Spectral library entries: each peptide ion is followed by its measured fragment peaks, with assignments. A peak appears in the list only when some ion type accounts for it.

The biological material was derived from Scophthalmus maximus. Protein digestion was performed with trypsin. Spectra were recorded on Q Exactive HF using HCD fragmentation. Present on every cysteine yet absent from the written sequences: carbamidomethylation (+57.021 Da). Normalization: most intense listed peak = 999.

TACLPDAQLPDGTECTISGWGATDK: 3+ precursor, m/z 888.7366
129.102 94 y1-H2O
133.043 378 imm. C(cam)
145.097 77 a2
147.113 115 y1
159.091 80 imm. W
173.092 90 b2
213.087 170 int. PD
246.128 67 y5^2+
262.139 83 y2
270.109 84 int. PDG
274.122 62 int. CL
284.124 66 int. PDA
333.123 416 b3
363.186 157 y3
371.155 74 int. PDGT
412.183 288 int. PDAQ
434.224 72 y4
446.208 175 b4
491.245 313 y5
500.197 118 int. PDGTE
525.267 301 int. PDAQL
677.327 181 y6
729.328 109 b7
734.346 463 y7
821.379 999 y8
838.863 159 y16-H2O^2+
839.368 240 b8-H2O
847.871 694 y16^2+
857.379 326 b8
895.417 85 y17-H2O^2+
904.413 205 y17^2+
934.466 317 y9
952.453 144 b9-H2O
970.466 416 b9
1035.511 304 y10
1101.000 65 y21-H2O^2+
1110.009 91 y21^2+
1195.541 314 y11
1324.582 157 y12
1482.658 84 y14
1597.688 67 y15
1676.720 95 y16-H2O
1694.739 253 y16
Confidence: high

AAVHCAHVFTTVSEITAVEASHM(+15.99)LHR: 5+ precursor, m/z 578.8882
110.071 139 imm. H
120.081 203 imm. F
143.118 146 int. AV-CO
145.097 133 int. TA-CO
171.113 219 int. AV
173.092 184 int. TA
175.120 242 y1
187.144 283 int. IT-CO
197.128 104 int. IT-H2O
215.140 279 int. IT
217.082 174 int. SE
229.118 99 int. VE
423.708 142 b8^2+
434.216 130 y7^2+
466.737 115 y8-CH4SO^2+
498.737 317 y8^2+
516.270 132 y9-CH4SO^2+
538.758 126 b10-H2O^2+
547.763 164 b10^2+
548.272 596 y9^2+
551.792 166 y10-CH4SO^2+
572.291 101 y4
575.288 115 precursor-H2O^5+
583.791 579 y10^2+
589.280 577 b11-H2O^2+
598.290 242 b11^2+
602.317 298 y11-CH4SO^2+
625.307 136 y11-H2O^2+
634.315 999 y11^2+
638.817 290 b12-H2O^2+
647.820 127 b12^2+
690.852 185 y12^2+
691.345 351 b13^2+
746.855 501 b14-H2O^2+
747.354 515 b14-H2O^2+ isotope
755.378 102 y13^2+
755.859 328 b14^2+
796.388 116 y6
846.414 192 b8
993.474 141 b9
996.476 115 y8
Confidence: high